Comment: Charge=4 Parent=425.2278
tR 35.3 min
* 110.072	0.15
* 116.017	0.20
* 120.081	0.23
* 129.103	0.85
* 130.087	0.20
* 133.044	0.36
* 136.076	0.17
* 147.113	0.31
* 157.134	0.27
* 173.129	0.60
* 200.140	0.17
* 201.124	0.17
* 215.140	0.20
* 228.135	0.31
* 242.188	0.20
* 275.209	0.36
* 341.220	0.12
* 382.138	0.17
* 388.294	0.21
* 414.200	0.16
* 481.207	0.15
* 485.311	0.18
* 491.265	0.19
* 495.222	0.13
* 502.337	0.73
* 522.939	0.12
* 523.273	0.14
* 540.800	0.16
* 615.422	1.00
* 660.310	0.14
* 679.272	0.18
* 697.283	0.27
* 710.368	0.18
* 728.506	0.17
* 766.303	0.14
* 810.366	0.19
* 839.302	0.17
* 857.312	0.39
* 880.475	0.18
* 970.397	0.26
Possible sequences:
* IEDHVTDC(+57.02)ILNLKK (very high)
Theoretical neutral mass: 1696.8818 Da
Share of listed intensity explained: 55%
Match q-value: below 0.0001
Precursor neutral mass: 1696.882 Da
Explained peaks:
immonium H	110.072
y1-H2O+	129.103
y1-NH3+	130.087
immonium C(cam)	133.044
y1+	147.113
a2+	215.140
y2+	275.209
internal-ILN	341.220
internal-EDH	382.138
y3+	388.294
internal-EDHV	481.207
y4-NH3+	485.311
b4+	495.222
y4+	502.337
y5+	615.422
y6+	728.506
b7+	810.366
b8+	970.397

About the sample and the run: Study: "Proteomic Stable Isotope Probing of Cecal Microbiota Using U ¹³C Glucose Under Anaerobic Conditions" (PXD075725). The protease used was trypsin. Fragmentation was carried out by HCD, with Orbitrap Fusion Lumos as the instrument.